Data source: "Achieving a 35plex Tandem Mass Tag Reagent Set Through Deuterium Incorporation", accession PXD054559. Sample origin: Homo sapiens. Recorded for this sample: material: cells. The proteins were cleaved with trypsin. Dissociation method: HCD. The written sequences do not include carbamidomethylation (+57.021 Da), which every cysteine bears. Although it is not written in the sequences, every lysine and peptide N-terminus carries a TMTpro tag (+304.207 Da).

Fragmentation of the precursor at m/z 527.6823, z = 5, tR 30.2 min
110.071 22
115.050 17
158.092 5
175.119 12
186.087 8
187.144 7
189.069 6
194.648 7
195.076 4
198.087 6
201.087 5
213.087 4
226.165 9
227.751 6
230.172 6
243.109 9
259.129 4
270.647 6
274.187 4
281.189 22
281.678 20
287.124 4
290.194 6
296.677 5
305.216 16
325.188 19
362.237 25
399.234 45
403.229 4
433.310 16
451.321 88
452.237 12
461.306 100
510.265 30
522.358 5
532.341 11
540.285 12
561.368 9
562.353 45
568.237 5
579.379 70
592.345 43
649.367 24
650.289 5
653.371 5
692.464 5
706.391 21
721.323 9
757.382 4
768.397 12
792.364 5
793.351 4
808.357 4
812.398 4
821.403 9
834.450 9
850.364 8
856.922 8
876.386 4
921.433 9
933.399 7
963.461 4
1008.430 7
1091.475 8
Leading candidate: GVMGGQSAGPQHTEAETIQK
Reliability: very strong
Next best: none found
Matched intensity: 64%
Observed mass: 2633.375 Da
Explained peaks: y(1) 451.321, y(1)^2 226.165, y(2) 579.379, y(2)^2 290.194, y(3) 692.464, b(1) 362.237, b(2) 461.306, b(3) 592.345, b(4) 649.367, b(5) 706.391, b(6) 834.450, b(14)^2 821.403, b(15)^2 856.922, y(2)-H2O 561.368, y(2)-NH3 562.353, y(2)-NH3^2 281.678, b(14)-H2O^2 812.398, b(17)-NH3^2 963.461, a(2) 433.310, GG internal 115.050, GQ-CO internal 158.092, GQ internal 186.087, MG internal 189.069, EA internal 201.087, GGQ internal 243.109, immonium H 110.071, cleaved tag 305.216